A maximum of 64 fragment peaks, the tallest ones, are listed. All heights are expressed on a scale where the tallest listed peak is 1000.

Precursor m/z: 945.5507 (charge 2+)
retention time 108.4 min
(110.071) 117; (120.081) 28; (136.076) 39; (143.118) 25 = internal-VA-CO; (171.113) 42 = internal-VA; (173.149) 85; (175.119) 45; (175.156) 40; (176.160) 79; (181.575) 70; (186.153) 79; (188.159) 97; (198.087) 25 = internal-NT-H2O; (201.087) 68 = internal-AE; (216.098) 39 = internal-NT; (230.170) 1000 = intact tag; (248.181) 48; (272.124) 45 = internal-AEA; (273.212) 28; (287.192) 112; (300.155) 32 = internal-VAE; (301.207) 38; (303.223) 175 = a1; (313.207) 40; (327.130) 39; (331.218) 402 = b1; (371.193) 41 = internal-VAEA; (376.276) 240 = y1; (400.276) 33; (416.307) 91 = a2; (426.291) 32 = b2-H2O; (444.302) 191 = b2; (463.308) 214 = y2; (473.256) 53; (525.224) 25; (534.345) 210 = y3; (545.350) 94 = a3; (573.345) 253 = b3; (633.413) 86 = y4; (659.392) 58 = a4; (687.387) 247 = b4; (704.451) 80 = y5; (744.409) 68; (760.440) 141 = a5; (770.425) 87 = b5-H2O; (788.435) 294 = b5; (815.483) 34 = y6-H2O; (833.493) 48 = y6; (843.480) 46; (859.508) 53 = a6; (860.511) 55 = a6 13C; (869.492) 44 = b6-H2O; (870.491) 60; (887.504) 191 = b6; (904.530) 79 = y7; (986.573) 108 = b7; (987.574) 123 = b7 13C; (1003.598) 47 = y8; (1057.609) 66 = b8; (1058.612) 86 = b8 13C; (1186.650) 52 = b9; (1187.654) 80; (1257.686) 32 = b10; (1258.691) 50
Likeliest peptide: [+229.1629]-TLENTVVAEAVASK[+229.1629] (confidence 0.99)
Monoisotopic mass: 1889.0875 Da
Matched intensity: 79%
Cleavages seen: 13 of 13
Source protein: Diacylglycerol kinase eta (Dgkh, D3YXJ0)
Protein positions: 530-543
Protein's organism: Mus musculus
Measured neutral mass: 1889.087 Da
Stretches of unproven order: none

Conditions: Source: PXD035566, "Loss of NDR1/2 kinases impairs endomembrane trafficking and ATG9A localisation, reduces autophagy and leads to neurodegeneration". The origin of the sample is Mus musculus. Recorded for this sample: strain: C57BL/6J background; material: hippocampus; time: postnatal day 20; extract: total proteome (phospho-enrichment flow-through), high-pH reversed-phase fraction; tmt mix: 5 control and 5 Ndr1/2 double knockout hippocampi; fraction: high-pH fraction 4. Digest: trypsin. Measured on Orbitrap Eclipse (HCD).